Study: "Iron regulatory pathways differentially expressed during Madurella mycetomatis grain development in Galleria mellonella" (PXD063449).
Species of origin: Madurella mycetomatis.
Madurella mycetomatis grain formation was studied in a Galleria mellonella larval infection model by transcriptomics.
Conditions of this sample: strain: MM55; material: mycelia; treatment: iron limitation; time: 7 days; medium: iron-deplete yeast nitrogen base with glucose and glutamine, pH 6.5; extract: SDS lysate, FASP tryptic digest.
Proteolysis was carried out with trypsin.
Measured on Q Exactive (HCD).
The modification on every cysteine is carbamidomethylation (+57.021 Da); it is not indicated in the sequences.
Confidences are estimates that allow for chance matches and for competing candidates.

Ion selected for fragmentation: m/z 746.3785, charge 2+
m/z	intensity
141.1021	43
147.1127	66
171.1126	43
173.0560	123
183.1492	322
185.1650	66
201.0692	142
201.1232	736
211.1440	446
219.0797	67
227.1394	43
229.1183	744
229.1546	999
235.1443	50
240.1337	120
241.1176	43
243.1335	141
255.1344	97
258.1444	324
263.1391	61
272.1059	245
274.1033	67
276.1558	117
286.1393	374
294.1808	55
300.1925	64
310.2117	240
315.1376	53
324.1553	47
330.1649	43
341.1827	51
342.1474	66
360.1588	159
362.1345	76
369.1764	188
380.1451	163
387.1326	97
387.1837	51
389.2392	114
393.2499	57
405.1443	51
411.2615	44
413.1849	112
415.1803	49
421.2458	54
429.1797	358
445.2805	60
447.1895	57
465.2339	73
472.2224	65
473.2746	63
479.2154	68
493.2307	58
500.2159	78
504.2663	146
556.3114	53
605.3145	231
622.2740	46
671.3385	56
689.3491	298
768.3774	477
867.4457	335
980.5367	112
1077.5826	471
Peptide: DGLEPLVYTDIEK
Probability correct: 90%
Could also be: n/a
Mass error: -5.4 ppm
Bond coverage: 11 of 12
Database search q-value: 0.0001
Protein match: Tyrosine--tRNA ligase (MMYC01_207742, A0A175VWQ8)
Location: 287-299
Species: Madurella mycetomatis
Neutral mass: 1490.742 Da
Order not fixed by the main ion series: D1-G2
Ion assignments: {"147.1127": "y1", "173.0560": "b2", "258.1444": "a3", "276.1558": "y2", "286.1393": "b3", "310.2117": "internal PLV", "330.1649": "internal TDI", "362.1345": "internal YTD-H2O", "380.1451": "internal YTD", "389.2392": "y3", "415.1803": "b4", "473.2746": "internal PLVY", "479.2154": "internal VYTD", "493.2307": "internal YTDI", "504.2663": "y4", "605.3145": "y5", "689.3491": "internal PLVYTD", "768.3774": "y6", "867.4457": "y7", "980.5367": "y8", "1077.5826": "y9"}